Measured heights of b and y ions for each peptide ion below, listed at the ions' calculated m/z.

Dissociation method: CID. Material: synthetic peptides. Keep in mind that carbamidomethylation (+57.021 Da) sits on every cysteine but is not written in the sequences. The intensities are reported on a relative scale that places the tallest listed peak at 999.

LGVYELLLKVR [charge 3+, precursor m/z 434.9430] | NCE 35
m/z 171.113 ab 90 ann b2
m/z 270.181 ab 50 ann b3
m/z 274.187 ab 10 ann y2
m/z 314.729 ab 30 ann y5^2
m/z 371.271 ab 100 ann y6^2
m/z 402.282 ab 40 ann y3
m/z 515.366 ab 40 ann y4
m/z 517.324 ab 739 ann y8^2
m/z 562.287 ab 10 ann b5
m/z 566.858 ab 619 ann y9^2
m/z 595.369 ab 999 ann y10^2
m/z 628.450 ab 20 ann y5
m/z 675.371 ab 10 ann b6

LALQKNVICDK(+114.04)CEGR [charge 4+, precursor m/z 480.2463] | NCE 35
m/z 185.128 ab 50 ann b2
m/z 232.140 ab 10 ann y2
m/z 361.183 ab 30 ann y3
m/z 382.179 ab 50 ann y5^2
m/z 384.242 ab 60 ann b7^2
m/z 440.784 ab 30 ann b8^2
m/z 455.540 ab 10 ann y10^3
m/z 466.590 ab 20 ann b11^3
m/z 498.238 ab 20 ann y11^3
m/z 519.708 ab 150 ann y7^2
m/z 520.800 ab 60 ann b9^2
m/z 521.214 ab 30 ann y4
m/z 540.924 ab 60 ann y12^3
m/z 554.366 ab 10 ann b5
m/z 576.250 ab 80 ann y8^2
m/z 578.619 ab 999 ann y13^3
m/z 602.298 ab 120 ann y14^3
m/z 625.784 ab 20 ann y9^2
m/z 668.409 ab 10 ann b6
m/z 682.806 ab 20 ann y10^2
m/z 746.853 ab 20 ann y11^2
m/z 767.477 ab 30 ann b7

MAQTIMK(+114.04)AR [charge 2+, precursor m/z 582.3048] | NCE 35
m/z 175.119 ab 40 ann y1
m/z 203.085 ab 20 ann b2
m/z 246.156 ab 90 ann y2
m/z 310.171 ab 10 ann y4^2
m/z 331.143 ab 90 ann b3
m/z 417.237 ab 60 ann y6^2
m/z 432.191 ab 80 ann b4
m/z 481.266 ab 200 ann y7^2
m/z 488.294 ab 220 ann y3
m/z 516.785 ab 110 ann y8^2
m/z 545.275 ab 260 ann b5
m/z 619.334 ab 999 ann y4
m/z 676.316 ab 50 ann b6
m/z 732.419 ab 230 ann y5
m/z 833.466 ab 260 ann y6
m/z 918.454 ab 100 ann b7
m/z 961.525 ab 40 ann y7
m/z 989.491 ab 60 ann b8
m/z 1032.562 ab 10 ann y8

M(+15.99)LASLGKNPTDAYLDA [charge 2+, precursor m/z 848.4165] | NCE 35
m/z 261.127 ab 40 ann b2
m/z 318.166 ab 50 ann y3
m/z 332.164 ab 50 ann b3
m/z 419.196 ab 40 ann b4
m/z 481.229 ab 70 ann y4
m/z 515.273 ab 10 ann b10^2
m/z 532.280 ab 60 ann b5
m/z 552.266 ab 50 ann y5
m/z 554.269 ab 30 ann y10^2
m/z 572.787 ab 40 ann b11^2
m/z 589.301 ab 50 ann b6
m/z 608.306 ab 300 ann b12^2
m/z 667.293 ab 60 ann y6
m/z 682.838 ab 20 ann y13^2
m/z 689.837 ab 809 ann b13^2
m/z 717.396 ab 150 ann b7
m/z 718.357 ab 40 ann y14^2
m/z 746.379 ab 579 ann b14^2
m/z 768.341 ab 40 ann y7
m/z 774.899 ab 20 ann y15^2
m/z 803.893 ab 999 ann b15^2
m/z 831.439 ab 290 ann b8
m/z 865.394 ab 170 ann y8
m/z 928.492 ab 20 ann b9
m/z 979.437 ab 90 ann y9
m/z 1029.540 ab 90 ann b10
m/z 1107.532 ab 60 ann y10
m/z 1144.567 ab 230 ann b11
m/z 1164.553 ab 230 ann y11
m/z 1215.604 ab 280 ann b12
m/z 1277.637 ab 60 ann y12
m/z 1364.669 ab 90 ann y13
m/z 1378.667 ab 230 ann b13
m/z 1435.706 ab 20 ann y14
m/z 1491.751 ab 10 ann b14

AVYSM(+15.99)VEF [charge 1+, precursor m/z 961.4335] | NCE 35
m/z 334.176 ab 50 ann b3
m/z 394.197 ab 20 ann y3
m/z 421.208 ab 10 ann b4
m/z 541.233 ab 50 ann y4
m/z 568.244 ab 270 ann b5
m/z 628.265 ab 140 ann y5
m/z 667.312 ab 809 ann b6
m/z 791.328 ab 250 ann y6
m/z 796.355 ab 999 ann b7
m/z 890.396 ab 10 ann y7

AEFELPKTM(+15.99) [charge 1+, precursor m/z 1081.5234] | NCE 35
m/z 395.196 ab 20 ann y3
m/z 477.198 ab 40 ann b4
m/z 492.249 ab 999 ann y4
m/z 590.282 ab 90 ann b5
m/z 605.333 ab 160 ann y5
m/z 687.335 ab 30 ann b6
m/z 734.375 ab 30 ann y6
m/z 815.430 ab 40 ann b7
m/z 881.444 ab 230 ann y7
m/z 916.477 ab 549 ann b8

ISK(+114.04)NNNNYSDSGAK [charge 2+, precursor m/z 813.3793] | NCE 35
m/z 275.171 ab 30 ann y3
m/z 362.203 ab 370 ann y4
m/z 443.261 ab 130 ann b3
m/z 477.230 ab 100 ann y5
m/z 478.209 ab 20 ann y9^2
m/z 557.304 ab 40 ann b4
m/z 564.262 ab 480 ann y6
m/z 671.347 ab 80 ann b5
m/z 676.297 ab 10 ann b11^2
m/z 704.808 ab 350 ann b12^2
m/z 713.321 ab 949 ann y12^2
m/z 727.326 ab 290 ann y7
m/z 740.327 ab 30 ann b13^2
m/z 756.837 ab 999 ann y13^2
m/z 785.390 ab 160 ann b6
m/z 841.369 ab 240 ann y8
m/z 899.433 ab 60 ann b7
m/z 955.412 ab 230 ann y9
m/z 1062.496 ab 140 ann b8
m/z 1069.454 ab 370 ann y10
m/z 1149.528 ab 80 ann b9
m/z 1183.497 ab 549 ann y11
m/z 1264.555 ab 210 ann b10
m/z 1351.587 ab 40 ann b11
m/z 1408.609 ab 30 ann b12
m/z 1479.646 ab 60 ann b13

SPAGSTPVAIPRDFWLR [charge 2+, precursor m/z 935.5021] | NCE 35
m/z 288.203 ab 10 ann y2
m/z 313.151 ab 20 ann b4
m/z 474.282 ab 30 ann y3
m/z 501.230 ab 30 ann b6
m/z 587.330 ab 30 ann y9^2
m/z 621.351 ab 999 ann y4
m/z 636.864 ab 10 ann y10^2
m/z 685.391 ab 170 ann y11^2
m/z 697.352 ab 20 ann b8
m/z 735.914 ab 40 ann y12^2
m/z 736.378 ab 100 ann y5
m/z 768.389 ab 20 ann b9
m/z 779.430 ab 30 ann y13^2
m/z 807.941 ab 180 ann y14^2
m/z 843.460 ab 180 ann y15^2
m/z 848.446 ab 40 ann b16^2
m/z 881.473 ab 70 ann b10
m/z 891.986 ab 30 ann y16^2
m/z 892.479 ab 50 ann y6
m/z 989.532 ab 120 ann y7
m/z 1102.616 ab 30 ann y8
m/z 1134.627 ab 40 ann b12
m/z 1173.653 ab 30 ann y9
m/z 1249.654 ab 949 ann b13
m/z 1369.774 ab 70 ann y11
m/z 1396.722 ab 20 ann b14
m/z 1582.801 ab 20 ann b15
m/z 1695.885 ab 140 ann b16

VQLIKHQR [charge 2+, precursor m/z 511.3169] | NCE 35
m/z 175.119 ab 190 ann y1
m/z 228.134 ab 529 ann b2
m/z 284.669 ab 80 ann y4^2
m/z 303.178 ab 190 ann y2
m/z 341.218 ab 579 ann b3
m/z 360.232 ab 40 ann b6^2
m/z 397.753 ab 380 ann y6^2
m/z 424.261 ab 120 ann b7^2
m/z 440.236 ab 999 ann y3
m/z 454.302 ab 390 ann b4
m/z 461.783 ab 360 ann y7^2
m/z 568.331 ab 699 ann y4
m/z 582.397 ab 50 ann b5
m/z 681.415 ab 539 ann y5
m/z 719.456 ab 20 ann b6
m/z 794.500 ab 739 ann y6
m/z 847.515 ab 120 ann b7

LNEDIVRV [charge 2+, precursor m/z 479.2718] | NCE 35
m/z 228.134 ab 440 ann b2
m/z 274.187 ab 490 ann y2
m/z 357.177 ab 230 ann b3
m/z 365.708 ab 30 ann y6^2
m/z 373.256 ab 659 ann y3
m/z 420.732 ab 809 ann b7^2
m/z 422.730 ab 90 ann y7^2
m/z 472.204 ab 40 ann b4
m/z 486.340 ab 310 ann y4
m/z 585.288 ab 150 ann b5
m/z 601.367 ab 509 ann y5
m/z 684.356 ab 110 ann b6
m/z 730.409 ab 999 ann y6
m/z 840.457 ab 60 ann b7
m/z 844.452 ab 150 ann y7

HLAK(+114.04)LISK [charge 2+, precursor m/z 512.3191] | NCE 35
m/z 147.113 ab 10 ann y1
m/z 234.145 ab 140 ann y2
m/z 251.150 ab 480 ann b2
m/z 282.666 ab 30 ann b4^2
m/z 322.187 ab 70 ann b3
m/z 339.208 ab 10 ann b5^2
m/z 347.229 ab 50 ann y3
m/z 387.248 ab 30 ann y6^2
m/z 439.266 ab 60 ann b7^2
m/z 443.790 ab 50 ann y7^2
m/z 460.313 ab 100 ann y4
m/z 564.325 ab 50 ann b4
m/z 677.409 ab 90 ann b5
m/z 702.451 ab 150 ann y5
m/z 773.488 ab 999 ann y6
m/z 790.493 ab 250 ann b6
m/z 877.525 ab 120 ann b7
m/z 886.572 ab 240 ann y7

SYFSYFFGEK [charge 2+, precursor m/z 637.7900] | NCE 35
m/z 251.103 ab 250 ann b2
m/z 333.177 ab 60 ann y3
m/z 398.171 ab 130 ann b3
m/z 480.245 ab 90 ann y4
m/z 485.203 ab 60 ann b4
m/z 512.742 ab 220 ann y8^2
m/z 594.274 ab 20 ann y9^2
m/z 627.314 ab 200 ann y5
m/z 648.266 ab 10 ann b5
m/z 790.377 ab 160 ann y6
m/z 795.335 ab 40 ann b6
m/z 877.409 ab 450 ann y7
m/z 942.403 ab 30 ann b7
m/z 999.425 ab 10 ann b8
m/z 1024.477 ab 999 ann y8
m/z 1128.467 ab 50 ann b9